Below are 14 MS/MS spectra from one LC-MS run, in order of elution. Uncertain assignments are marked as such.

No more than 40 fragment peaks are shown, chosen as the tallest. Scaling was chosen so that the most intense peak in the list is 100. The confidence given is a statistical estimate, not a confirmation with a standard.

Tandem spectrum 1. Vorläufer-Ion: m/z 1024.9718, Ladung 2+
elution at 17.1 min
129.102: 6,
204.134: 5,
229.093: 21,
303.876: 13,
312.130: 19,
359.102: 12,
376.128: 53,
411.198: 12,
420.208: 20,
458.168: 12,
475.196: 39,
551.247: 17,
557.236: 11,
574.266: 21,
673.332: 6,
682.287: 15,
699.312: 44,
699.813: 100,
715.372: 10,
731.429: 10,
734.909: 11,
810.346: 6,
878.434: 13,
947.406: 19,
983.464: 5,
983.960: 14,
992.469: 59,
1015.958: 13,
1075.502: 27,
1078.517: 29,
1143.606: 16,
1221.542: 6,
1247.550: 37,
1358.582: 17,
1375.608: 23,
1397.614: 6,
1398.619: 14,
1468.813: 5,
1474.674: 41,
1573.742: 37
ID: NNM[Oxidation]VVVQGDKHQMMSEGK picked at isotope +1 - 99%
Assignments: 204.13 y2 +GK, 420.21 y4 +SE, 551.25 y5 +M, 682.29 y6 +M, 810.35 y7 +Q, 947.41 y8 +H, 1075.50 y9 +K, 1247.55 y11 +GD, 1375.61 y12 +Q, 1474.67 y13 +V, 1573.74 y14 +V, 229.09 b2 +NN, 376.13 b3 +M[Oxidation], 475.20 b4 +V, 574.27 b5 +V, 673.33 b6 +V, 129.10 y1-H2O, 1358.58 y12-NH3, 312.13 b3-CH4SO, 359.10 b3-NH3, 411.20 b4-CH4SO, 458.17 b4-NH3, 557.24 b5-NH3, 992.47 parent-CH4SO^2, 1015.96 parent-NH3^2

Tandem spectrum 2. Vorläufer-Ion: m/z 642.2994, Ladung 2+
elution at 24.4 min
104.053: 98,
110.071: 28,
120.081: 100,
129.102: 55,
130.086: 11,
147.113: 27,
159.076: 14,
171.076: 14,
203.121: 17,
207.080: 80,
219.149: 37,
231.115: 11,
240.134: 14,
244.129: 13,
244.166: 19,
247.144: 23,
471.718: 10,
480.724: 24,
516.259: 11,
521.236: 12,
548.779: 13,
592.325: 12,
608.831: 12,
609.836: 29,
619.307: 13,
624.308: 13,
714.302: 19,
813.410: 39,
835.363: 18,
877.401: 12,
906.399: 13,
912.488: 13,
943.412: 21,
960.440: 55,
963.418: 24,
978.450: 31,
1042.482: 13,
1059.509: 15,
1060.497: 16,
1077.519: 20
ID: VFDKESNGTVMG - 85%
Assignments: 207.08 y2 +MG, 247.14 b2 +VF, 619.31 b5 +DKE, 877.40 b8 +SNG, 978.45 b9 +T, 1077.52 b10 +V, 960.44 b9-H2O, 480.72 b9-H2O^2, 1059.51 b10-H2O, 1060.50 b10-NH3, 219.15 a2, 159.08 GT internal, 203.12 VM-CO internal, 231.12 VM internal, 244.13 DK internal, 104.05 imm(M), 120.08 imm(F)

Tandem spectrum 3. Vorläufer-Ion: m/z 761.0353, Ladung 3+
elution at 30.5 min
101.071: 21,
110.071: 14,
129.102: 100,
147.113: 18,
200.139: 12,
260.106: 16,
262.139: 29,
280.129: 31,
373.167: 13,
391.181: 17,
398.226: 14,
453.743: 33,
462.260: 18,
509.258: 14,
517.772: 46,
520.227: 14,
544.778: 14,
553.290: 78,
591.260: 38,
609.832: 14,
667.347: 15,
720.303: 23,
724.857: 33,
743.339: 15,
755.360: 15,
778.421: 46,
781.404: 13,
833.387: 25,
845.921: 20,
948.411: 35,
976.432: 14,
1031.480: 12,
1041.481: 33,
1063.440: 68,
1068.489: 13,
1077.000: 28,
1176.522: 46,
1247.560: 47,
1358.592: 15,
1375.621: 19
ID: KALQEAHQQALDDLQ[Deamidated]AEEDK - 99%
Assignments: 147.11 y1 +K, 262.14 y2 +D, 391.18 y3 +E, 520.23 y4 +E, 591.26 y5 +A, 720.30 y6 +Q[Deamidated], 833.39 y7 +L, 948.41 y8 +D, 1063.44 y9 +D, 1176.52 y10 +L, 1247.56 y11 +A, 1375.62 y12 +Q, 1041.48 y18^2, 1077.00 y19^2 +A, 200.14 b2 +KA, 778.42 b7, 453.74 b8^2 +Q, 517.77 b9^2 +Q, 553.29 b10^2 +A, 609.83 b11^2 +L, 667.35 b12^2 +D, 724.86 b13^2 +D, 781.40 b14^2 +L, 845.92 b15^2 +Q[Deamidated], 129.10 y1-H2O, 373.17 y3-H2O, 1358.59 y12-NH3, 743.34 y13-H2O^2, 976.43 y17-NH3^2, 1068.49 y19-NH3^2, 509.26 b9-NH3^2, 544.78 b10-NH3^2, 755.36 parent-NH3^3, 101.07 imm(Q), 110.07 imm(H)

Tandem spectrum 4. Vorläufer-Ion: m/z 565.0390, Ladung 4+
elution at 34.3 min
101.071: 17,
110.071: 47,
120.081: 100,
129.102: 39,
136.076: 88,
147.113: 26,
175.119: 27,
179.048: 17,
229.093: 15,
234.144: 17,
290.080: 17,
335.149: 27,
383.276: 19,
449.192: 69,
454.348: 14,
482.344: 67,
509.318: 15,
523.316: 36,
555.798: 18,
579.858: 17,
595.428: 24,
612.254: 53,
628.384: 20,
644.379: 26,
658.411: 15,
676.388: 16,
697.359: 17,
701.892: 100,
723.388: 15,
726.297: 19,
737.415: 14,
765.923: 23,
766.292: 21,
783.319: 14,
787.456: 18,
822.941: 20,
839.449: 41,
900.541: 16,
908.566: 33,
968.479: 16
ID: RILVIQNAHLEDAGNYNC[Carbamidomethyl]R picked at isotope +1 - 99%
Assignments: 175.12 y1 +R, 335.15 y2 +C[Carbamidomethyl], 449.19 y3 +N, 612.25 y4 +Y, 726.30 y5 +N, 783.32 y6 +G, 383.28 b3 +RIL, 482.34 b4 +V, 595.43 b5 +I, 908.57 b8 +QNA, 523.32 b9^2 +H, 579.86 b10^2 +L, 644.38 b11^2 +E, 701.89 b12^2 +D, 737.42 b13^2 +A, 765.92 b14^2 +G, 822.94 b15^2 +N, 766.29 y6-NH3, 454.35 a4, 101.07 imm(Q), 110.07 imm(H), 136.08 imm(Y)

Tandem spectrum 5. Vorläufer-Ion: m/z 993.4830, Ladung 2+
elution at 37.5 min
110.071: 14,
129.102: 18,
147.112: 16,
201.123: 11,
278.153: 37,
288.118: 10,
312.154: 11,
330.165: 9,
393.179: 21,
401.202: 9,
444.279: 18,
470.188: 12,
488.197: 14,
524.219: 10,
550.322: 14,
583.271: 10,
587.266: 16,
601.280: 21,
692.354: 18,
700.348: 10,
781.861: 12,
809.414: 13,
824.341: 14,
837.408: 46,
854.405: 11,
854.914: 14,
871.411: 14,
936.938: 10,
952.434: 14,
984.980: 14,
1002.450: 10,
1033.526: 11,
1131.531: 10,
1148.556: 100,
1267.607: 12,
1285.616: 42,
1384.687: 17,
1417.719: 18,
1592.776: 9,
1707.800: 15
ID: ISEAEAVHPVKNWMDMK picked at isotope +1 - 99%
Assignments: 147.11 y1 +K, 278.15 y2 +M, 393.18 y3 +D, 524.22 y4 +M, 824.34 y6 +NW, 952.43 y7 +K, 1148.56 y9 +PV, 1285.62 y10 +H, 1384.69 y11 +V, 201.12 b2 +IS, 330.17 b3 +E, 401.20 b4 +A, 601.28 b6 +EA, 700.35 b7 +V, 837.41 b8 +H, 1033.53 b10 +PV, 1592.78 b14, 1707.80 b15 +D, 854.41 b15^2, 129.10 y1-H2O, 1131.53 y9-NH3, 1267.61 y10-H2O, 312.15 b3-H2O, 583.27 b6-H2O, 809.41 a8, 288.12 SEA internal, 110.07 imm(H), 854.91 b15^2 M+1

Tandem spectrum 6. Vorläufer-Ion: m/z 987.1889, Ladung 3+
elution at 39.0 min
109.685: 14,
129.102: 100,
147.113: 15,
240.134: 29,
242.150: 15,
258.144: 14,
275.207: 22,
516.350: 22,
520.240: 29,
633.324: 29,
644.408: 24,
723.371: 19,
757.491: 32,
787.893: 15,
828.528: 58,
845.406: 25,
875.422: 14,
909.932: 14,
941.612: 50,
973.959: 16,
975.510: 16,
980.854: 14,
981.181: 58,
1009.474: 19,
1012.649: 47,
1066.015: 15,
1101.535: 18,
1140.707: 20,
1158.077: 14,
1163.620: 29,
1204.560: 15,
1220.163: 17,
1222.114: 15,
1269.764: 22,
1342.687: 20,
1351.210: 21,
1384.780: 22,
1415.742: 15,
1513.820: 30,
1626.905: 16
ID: WLSMNVLMLDEKRVMVDANEVPIQK picked at isotope +1 - 45%
Assignments: 147.11 y1 +K, 1342.69 y12, 1626.91 y14 +KR, 129.10 y1-H2O, 258.14 y2-NH3, 980.85 parent-H2O^3, 981.18 parent-NH3^3

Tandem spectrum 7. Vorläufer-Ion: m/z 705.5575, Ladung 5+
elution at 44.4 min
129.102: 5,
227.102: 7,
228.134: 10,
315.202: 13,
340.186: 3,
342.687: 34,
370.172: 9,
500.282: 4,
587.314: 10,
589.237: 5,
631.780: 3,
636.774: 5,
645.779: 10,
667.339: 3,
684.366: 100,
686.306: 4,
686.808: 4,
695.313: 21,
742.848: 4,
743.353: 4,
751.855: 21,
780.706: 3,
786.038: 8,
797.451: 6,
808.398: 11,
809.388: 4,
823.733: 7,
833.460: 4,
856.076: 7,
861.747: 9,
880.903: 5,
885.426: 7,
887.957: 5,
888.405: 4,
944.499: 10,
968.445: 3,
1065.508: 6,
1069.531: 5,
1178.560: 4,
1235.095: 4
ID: EC[Carbamidomethyl]YQSHRDTIVLLC[Carbamidomethyl]KPEPELNAAIPSANPAK picked at isotope +2 - 98%
Assignments: 315.20 y3 +PAK, 500.28 y5 +AN, 587.31 y6 +S, 684.37 y7 +P, 342.69 y7^2, 797.45 y8 +I, 589.24 b9^2, 645.78 b10^2 +I, 695.31 b11^2 +V, 751.86 b12^2 +L, 808.40 b13^2 +L, 888.41 b14^2 +C[Carbamidomethyl], 1065.51 b17^2 +KPE, 1178.56 b19^2 +PE, 786.04 b19^3, 1235.10 b20^2 +L, 823.73 b20^3, 861.75 b21^3 +N, 885.43 b22^3 +A, 129.10 y1-H2O, 667.34 y7-NH3, 636.77 b10-H2O^2, 686.31 b11-H2O^2, 742.85 b12-H2O^2, 227.10 PE internal, 228.13 LN internal, 340.19 PEL internal, 370.17 PSAN internal, 686.81 b11-H2O^2 M+1, 743.35 b12-H2O^2 M+1

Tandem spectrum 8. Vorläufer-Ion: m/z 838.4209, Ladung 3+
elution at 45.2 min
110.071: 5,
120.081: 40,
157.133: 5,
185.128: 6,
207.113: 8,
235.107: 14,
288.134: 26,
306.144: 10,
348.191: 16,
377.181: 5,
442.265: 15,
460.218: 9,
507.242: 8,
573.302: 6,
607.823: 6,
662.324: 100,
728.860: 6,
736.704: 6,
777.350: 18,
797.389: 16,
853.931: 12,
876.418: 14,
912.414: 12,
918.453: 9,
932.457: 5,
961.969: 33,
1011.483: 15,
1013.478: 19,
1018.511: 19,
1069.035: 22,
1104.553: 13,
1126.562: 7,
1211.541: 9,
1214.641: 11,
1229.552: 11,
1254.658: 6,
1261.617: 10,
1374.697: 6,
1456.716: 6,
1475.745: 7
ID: LFSEGGNFSPKEINSLC[Carbamidomethyl]SRLEK picked at isotope +1 - 30%
Assignments: 1018.51 y18^2, 1126.56 y20^2 +SE, 348.19 b3 +LFS, 120.08 imm(F)

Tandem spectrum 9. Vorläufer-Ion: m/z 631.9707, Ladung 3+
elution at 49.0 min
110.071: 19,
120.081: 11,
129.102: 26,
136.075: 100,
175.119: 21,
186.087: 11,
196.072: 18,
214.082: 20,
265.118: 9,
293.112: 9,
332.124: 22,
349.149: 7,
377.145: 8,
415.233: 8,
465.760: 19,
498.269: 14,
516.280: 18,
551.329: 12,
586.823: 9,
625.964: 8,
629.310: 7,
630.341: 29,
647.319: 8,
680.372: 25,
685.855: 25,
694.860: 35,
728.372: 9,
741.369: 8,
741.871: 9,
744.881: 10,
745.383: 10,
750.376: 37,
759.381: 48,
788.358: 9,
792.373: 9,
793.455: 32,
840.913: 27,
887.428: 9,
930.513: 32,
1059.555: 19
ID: [Formyl]-NAYEESLEHLETFKR - 85%
Assignments: 175.12 y1 +R, 551.33 y4 +TFK, 680.37 y5 +E, 793.46 y6 +L, 930.51 y7 +H, 465.76 y7^2, 1059.56 y8 +E, 586.82 y9^2 +L, 630.34 y10^2 +S, 694.86 y11^2 +E, 759.38 y12^2 +E, 840.91 y13^2 +Y, 214.08 b2 +[Formyl]-NA, 377.15 b3 +Y, 685.86 y11-H2O^2, 750.38 y12-H2O^2, 196.07 b2-H2O, 186.09 a2, 349.15 a3, 625.96 parent-H2O^3, 265.12 YE-CO internal, 293.11 YE internal, 110.07 imm(H), 120.08 imm(F), 136.08 imm(Y)

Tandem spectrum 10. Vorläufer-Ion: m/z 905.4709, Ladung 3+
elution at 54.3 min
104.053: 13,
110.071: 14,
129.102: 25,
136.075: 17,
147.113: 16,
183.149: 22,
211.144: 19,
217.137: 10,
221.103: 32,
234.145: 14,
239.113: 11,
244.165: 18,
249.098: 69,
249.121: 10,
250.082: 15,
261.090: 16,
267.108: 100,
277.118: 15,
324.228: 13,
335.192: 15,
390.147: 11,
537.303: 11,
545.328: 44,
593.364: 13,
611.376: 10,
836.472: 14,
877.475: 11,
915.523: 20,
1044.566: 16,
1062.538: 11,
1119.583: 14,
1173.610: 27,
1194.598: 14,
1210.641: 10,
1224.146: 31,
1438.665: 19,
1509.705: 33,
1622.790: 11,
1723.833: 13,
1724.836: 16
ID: EHPILSTVITIADEYDDKQPLTSK picked at isotope +1 - 99%
Assignments: 147.11 y1 +K, 234.15 y2 +S, 335.19 y3 +T, 545.33 y5 +PL, 1194.60 y10, 1438.67 y12 +DE, 1509.71 y13 +A, 1622.79 y14 +I, 1723.83 y15 +T, 1062.54 y19^2, 1224.15 y22^2 +PIL, 267.11 b2 +EH, 877.48 b8, 129.10 y1-H2O, 249.10 b2-H2O, 537.30 b10-H2O^2, 239.11 a2, 183.15 PI-CO internal, 211.14 PI internal, 324.23 PIL internal, 611.38 PILSTV internal, 110.07 imm(H), 136.08 imm(Y), 1724.84 y15 M+1

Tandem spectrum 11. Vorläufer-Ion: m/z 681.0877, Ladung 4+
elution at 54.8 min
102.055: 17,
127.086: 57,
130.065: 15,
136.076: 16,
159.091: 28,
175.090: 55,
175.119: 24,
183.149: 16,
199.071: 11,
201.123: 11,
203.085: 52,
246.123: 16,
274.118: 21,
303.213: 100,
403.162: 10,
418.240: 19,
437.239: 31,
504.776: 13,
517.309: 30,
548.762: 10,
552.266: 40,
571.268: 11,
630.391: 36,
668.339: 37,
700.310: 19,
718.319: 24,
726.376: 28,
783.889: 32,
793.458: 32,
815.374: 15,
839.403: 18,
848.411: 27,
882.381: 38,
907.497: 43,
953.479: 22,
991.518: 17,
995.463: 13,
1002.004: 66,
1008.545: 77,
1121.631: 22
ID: AMLSWEPPLEDGGSEITNYIVDKR picked at isotope +1 - 99%
Assignments: 175.12 y1 +R, 303.21 y2 +K, 418.24 y3 +D, 517.31 y4 +V, 630.39 y5 +I, 793.46 y6 +Y, 907.50 y7 +N, 1008.55 y8 +T, 504.78 y8^2, 1121.63 y9 +I, 726.38 y13^2, 783.89 y14^2 +D, 848.41 y15^2 +E, 953.48 y17^2 +PL, 1002.00 y18^2 +P, 668.34 y18^3, 203.09 b2 +AM, 718.32 b6, 815.37 b7 +P, 991.52 y8-NH3, 839.40 y15-H2O^2, 571.27 b5-H2O, 700.31 b6-H2O, 175.09 a2, 201.12 LS internal, 246.12 SW-CO internal, 274.12 SW internal, 403.16 SWE internal, 437.24 EPPL internal, 552.27 PPLED internal, 102.06 imm(E), 136.08 imm(Y), 159.09 imm(W)

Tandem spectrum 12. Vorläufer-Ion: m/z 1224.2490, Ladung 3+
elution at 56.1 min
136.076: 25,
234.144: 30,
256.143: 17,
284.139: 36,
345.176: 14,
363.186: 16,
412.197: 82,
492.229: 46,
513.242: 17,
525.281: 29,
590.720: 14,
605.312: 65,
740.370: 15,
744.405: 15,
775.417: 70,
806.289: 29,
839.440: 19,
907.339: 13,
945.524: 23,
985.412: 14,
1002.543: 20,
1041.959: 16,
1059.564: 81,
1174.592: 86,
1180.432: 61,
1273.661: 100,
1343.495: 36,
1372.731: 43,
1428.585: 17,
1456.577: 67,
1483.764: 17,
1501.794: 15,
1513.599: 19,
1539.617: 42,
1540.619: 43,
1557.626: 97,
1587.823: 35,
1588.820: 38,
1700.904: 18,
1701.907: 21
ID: C[Carbamidomethyl]RMNEDTGTDYITPWQLSQVVDGGGIGIIEESK picked at isotope +2 - 98%
Assignments: 234.14 y2 +SK, 363.19 y3 +E, 492.23 y4 +E, 605.31 y5 +I, 775.42 y7 +GI, 945.52 y9 +GI, 1002.54 y10 +G, 1059.56 y11 +G, 1174.59 y12 +D, 1273.66 y13 +V, 1372.73 y14 +V, 1587.82 y16 +SQ, 1700.90 y17 +L, 806.29 b6, 907.34 b7 +T, 1180.43 b10 +GTD, 590.72 b10^2, 1343.50 b11 +Y, 1456.58 b12 +I, 1557.63 b13 +T, 345.18 y3-H2O, 1483.76 y15-NH3, 1539.62 b13-H2O, 1428.59 a12, 256.14 PW-CO internal, 284.14 PW internal, 412.20 PWQ internal, 513.24 TPWQ internal, 525.28 PWQL internal, 740.37 PWQLSQ internal, 136.08 imm(Y), 1540.62 b13-H2O M+1, 1588.82 y16 M+1, 1701.91 y17 M+1

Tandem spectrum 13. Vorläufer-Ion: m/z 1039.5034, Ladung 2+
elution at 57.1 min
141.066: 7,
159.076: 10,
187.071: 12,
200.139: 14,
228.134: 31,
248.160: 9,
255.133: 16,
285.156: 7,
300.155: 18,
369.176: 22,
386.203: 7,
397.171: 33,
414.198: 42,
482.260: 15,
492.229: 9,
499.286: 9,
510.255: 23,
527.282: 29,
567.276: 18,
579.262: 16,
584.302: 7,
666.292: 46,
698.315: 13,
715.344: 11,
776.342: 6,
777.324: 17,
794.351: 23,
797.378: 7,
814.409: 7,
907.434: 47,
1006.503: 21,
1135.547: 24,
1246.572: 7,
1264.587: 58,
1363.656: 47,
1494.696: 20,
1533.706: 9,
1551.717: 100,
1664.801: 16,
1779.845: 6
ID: N[Deamidated]ALNIGMVEEVLQSSDETK - 80%
Assignments: 248.16 y2 +TK, 492.23 y4 +DE, 579.26 y5 +S, 666.29 y6 +S, 794.35 y7 +Q, 907.43 y8 +L, 1006.50 y9 +V, 1135.55 y10 +E, 1264.59 y11 +E, 1363.66 y12 +V, 1494.70 y13 +M, 1551.72 y14 +G, 1664.80 y15 +I, 187.07 b2 +N[Deamidated]A, 300.16 b3 +L, 414.20 b4 +N, 527.28 b5 +I, 584.30 b6 +G, 715.34 b7 +M, 814.41 b8 +V, 776.34 y7-H2O, 777.32 y7-NH3, 1246.57 y11-H2O, 1533.71 y14-H2O, 397.17 b4-NH3, 510.26 b5-NH3, 567.28 b6-NH3, 698.32 b7-NH3, 797.38 b8-NH3, 159.08 a2, 386.20 a4, 499.29 a5, 200.14 LN-CO internal, 228.13 LN internal, 285.16 NIG internal

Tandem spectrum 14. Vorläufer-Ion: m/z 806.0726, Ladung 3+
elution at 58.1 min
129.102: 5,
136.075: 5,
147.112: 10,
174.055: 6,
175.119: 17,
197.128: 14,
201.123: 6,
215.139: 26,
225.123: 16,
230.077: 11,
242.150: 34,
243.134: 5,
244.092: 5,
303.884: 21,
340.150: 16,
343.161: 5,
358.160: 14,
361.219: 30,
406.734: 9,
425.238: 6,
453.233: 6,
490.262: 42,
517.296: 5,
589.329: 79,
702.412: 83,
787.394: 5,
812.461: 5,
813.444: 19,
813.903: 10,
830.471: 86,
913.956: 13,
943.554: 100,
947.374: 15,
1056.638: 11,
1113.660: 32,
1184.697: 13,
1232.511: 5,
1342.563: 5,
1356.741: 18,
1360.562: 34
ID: ELDLSN[Deamidated]NC[Carbamidomethyl]LGDAGILQLVESVR - 55%; ELDLSNN[Deamidated]C[Carbamidomethyl]LGDAGILQLVESVR - 40%
Same sequence; the site is what is uncertain.
Assignments (top candidate): 175.12 y1 +R, 361.22 y3 +SV, 490.26 y4 +E, 589.33 y5 +V, 702.41 y6 +L, 830.47 y7 +Q, 943.55 y8 +L, 1056.64 y9 +I, 1113.66 y10 +G, 1184.70 y11 +A, 1356.74 y13 +GD, 243.13 b2 +EL, 358.16 b3 +D, 947.37 b8, 1232.51 b11 +LGD, 1360.56 b13 +AG, 812.46 y7-H2O, 813.44 y7-NH3, 406.73 y7-H2O^2, 225.12 b2-H2O, 340.15 b3-H2O, 453.23 b4-H2O, 1342.56 b13-H2O, 215.14 a2, 201.12 LS internal, 230.08 N[Deamidated]N internal, 242.15 LQ internal, 244.09 GDA internal

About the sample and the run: Sample from Homo sapiens. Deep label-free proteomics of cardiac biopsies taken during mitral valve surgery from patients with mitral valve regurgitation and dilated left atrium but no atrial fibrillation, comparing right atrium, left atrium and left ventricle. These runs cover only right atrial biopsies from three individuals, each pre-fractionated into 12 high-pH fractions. The sample: material: right atrium biopsy; clinical group: mitral valve regurgitation; fraction: 9. Protein digestion was performed with trypsin. Peptides were fragmented with HCD and the spectra were recorded on Q Exactive.